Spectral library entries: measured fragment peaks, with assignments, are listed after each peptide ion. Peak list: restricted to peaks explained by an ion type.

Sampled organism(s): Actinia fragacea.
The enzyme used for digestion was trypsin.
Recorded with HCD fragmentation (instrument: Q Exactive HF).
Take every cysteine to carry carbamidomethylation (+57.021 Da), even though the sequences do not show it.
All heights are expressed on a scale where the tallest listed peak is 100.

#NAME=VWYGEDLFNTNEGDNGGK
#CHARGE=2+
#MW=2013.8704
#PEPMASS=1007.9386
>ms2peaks
120.080: 38 F immonium
129.102: 15 y1-H2O
136.075: 25 Y immonium
147.112: 29 y1
159.091: 32 W immonium
258.159: 40 a2
261.155: 15 y3
286.153: 100 b2
375.196: 22 y4
465.158: 30 int YGED
547.244: 32 y6
676.284: 21 y7
790.324: 21 y8
891.369: 26 y9
1005.416: 49 y10
1152.484: 30 y11
1265.560: 16 y12
1380.590: 24 y13
1566.651: 31 y15
1567.652: 37 y15 isotope
1729.712: 27 y16
P(correct): 0.99